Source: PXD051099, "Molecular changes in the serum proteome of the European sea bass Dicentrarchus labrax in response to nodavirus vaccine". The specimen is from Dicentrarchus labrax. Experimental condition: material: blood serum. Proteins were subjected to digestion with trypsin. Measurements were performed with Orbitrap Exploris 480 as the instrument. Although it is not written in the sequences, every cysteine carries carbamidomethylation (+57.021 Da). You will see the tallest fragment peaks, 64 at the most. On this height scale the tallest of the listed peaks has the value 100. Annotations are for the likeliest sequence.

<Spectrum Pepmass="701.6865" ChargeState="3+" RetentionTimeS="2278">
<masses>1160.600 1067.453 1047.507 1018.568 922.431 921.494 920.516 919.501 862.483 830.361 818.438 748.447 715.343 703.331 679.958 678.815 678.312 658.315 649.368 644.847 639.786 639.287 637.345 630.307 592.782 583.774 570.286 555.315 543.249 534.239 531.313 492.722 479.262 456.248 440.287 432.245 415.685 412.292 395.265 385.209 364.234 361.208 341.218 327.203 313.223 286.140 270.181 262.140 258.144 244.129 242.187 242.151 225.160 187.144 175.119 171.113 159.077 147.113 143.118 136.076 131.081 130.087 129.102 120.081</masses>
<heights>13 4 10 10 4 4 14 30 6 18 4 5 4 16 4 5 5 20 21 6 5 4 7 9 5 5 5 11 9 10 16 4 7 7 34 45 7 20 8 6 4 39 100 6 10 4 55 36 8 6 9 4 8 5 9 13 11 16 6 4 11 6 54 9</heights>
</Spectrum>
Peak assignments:
y1 +K	147.113
y4 +GFQ	479.262
y6 +GL	649.368
y8 +NV	862.483
y9 +G	919.501
y10 +V	1018.568
y13++ +PGT	637.345
b7	658.315
b8 +G	715.343
b9 +D	830.361
b9++	415.685
b11++ +PG	492.722
b12++ +T	543.249
b13++ +V	592.782
b15++ +GN	678.312
y1-H2O	129.102
y1-NH3	130.087
y2-NH3	258.144
b12-H2O++	534.239
b13-H2O++	583.774
int. VGL	270.181
int. VGLG	327.203
Imm-F	120.081
b15++ M+1	678.815
Peptide matches:
#1 DGGKGDKGDPGTVGNVGLGFQK (0.99)
PTMs: none
Formula: C89H143N27O32
Monoisotopic mass: 2102.0392 Da
Error: -0.7 ppm
Share of listed intensity explained: 38%
Bond coverage: 11 of 21
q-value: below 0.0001
Observed mass: 2102.038 Da
Order not fixed by the main ion series: D1-K7, P10-G11, G17-L18, G19-Q21